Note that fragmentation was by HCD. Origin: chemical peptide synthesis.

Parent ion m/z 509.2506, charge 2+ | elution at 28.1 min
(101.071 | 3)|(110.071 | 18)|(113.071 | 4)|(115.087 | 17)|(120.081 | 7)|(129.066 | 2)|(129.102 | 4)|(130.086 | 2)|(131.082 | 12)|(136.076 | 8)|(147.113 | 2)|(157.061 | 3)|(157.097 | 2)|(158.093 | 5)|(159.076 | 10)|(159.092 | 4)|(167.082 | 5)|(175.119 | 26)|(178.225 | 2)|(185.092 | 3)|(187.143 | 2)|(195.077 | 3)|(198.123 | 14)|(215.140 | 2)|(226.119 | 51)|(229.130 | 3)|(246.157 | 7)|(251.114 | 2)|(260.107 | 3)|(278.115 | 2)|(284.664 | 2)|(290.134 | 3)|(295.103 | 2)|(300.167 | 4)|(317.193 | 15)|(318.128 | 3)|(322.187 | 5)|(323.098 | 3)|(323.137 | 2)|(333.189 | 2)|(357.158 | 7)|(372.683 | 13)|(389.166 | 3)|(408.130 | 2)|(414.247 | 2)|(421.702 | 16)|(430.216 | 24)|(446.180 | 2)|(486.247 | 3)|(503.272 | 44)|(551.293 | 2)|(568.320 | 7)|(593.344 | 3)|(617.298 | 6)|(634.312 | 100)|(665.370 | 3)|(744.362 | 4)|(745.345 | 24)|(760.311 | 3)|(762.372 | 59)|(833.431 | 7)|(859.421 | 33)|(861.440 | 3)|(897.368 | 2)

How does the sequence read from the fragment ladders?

The precursor at m/z 509.2506 with charge 2+ has a neutral mass of 1016.487 Da.

Reading the y ions from the C-terminus, with water plus a proton (19.018) as the start:
y1 175.119: +156.101 = R
y2 246.157: +71.038 = A
y3 317.193: +71.036 = A
y4 503.272: +186.079 = W
y5 634.312: +131.040 = M
y6 762.372: +128.060 = Q
y7 859.421: +97.049 = P
Intact peptide (MH+) less the final y ion: 158.07 = a gap, perhaps A + S, or G + T

Putting the steps together: [158.07 Da]PQMWAAR. This is not a full sequence.

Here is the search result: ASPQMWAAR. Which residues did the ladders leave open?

- AS: calculated 158.069, observed 158.07
The whole peptide comes to 1016.486 Da, against 1016.487 measured.

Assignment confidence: 0.99
What each peak is: 101.071 [immonium Q], 131.082 [a2], 157.097 [int. SP-CO], 158.093 [y1-NH3], 159.076 [b2], 159.092 [immonium W], 167.082 [int. SP-H2O], 175.119 [y1], 185.092 [int. SP], 198.123 [int. PQ-CO], 226.119 [int. PQ], 229.130 [y2-NH3], 246.157 [y2], 260.107 [int. QM], 290.134 [int. MW-CO], 300.167 [y3-NH3], 317.193 [y3], 318.128 [int. MW], 357.158 [int. PQM], 389.166 [int. MWA], 421.702 [y7-NH3++], 430.216 [y7++], 486.247 [y4-NH3], 503.272 [y4], 634.312 [y5], 745.345 [y6-NH3], 762.372 [y6], 859.421 [y7]